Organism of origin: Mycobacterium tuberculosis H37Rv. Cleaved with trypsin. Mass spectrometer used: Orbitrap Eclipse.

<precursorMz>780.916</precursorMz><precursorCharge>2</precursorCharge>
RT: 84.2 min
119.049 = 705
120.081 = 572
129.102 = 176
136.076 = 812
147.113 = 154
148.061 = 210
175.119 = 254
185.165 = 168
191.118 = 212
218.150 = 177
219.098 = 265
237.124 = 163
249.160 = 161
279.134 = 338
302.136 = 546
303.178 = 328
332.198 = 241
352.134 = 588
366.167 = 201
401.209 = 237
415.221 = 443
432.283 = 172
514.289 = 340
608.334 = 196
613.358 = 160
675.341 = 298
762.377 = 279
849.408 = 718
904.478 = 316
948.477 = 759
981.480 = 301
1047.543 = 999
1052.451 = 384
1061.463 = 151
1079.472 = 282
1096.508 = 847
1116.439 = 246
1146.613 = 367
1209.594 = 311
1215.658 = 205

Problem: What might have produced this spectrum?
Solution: SDVLVVVSSGSIDGAR
Match probability: 0.99
Could also be: nothing close

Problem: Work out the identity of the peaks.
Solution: 175.119: y1; 302.136: b3; 303.178: y3; 415.221: b4; 514.289: b5; 613.358: b6; 675.341: y7; 762.377: y8; 849.408: y9; 948.477: y10; 1047.543: y11; 1146.613: y12
Further peaks fit a co-eluting peptide: MGYIDC[Carbamidomethyl]NQFTLAK, 2+, precursor 780.86. Ions: 147.113: y1; 218.150: y2; 352.134: b3; 432.283: y4; 981.480: y8; 1096.508: y9; 1209.594: y10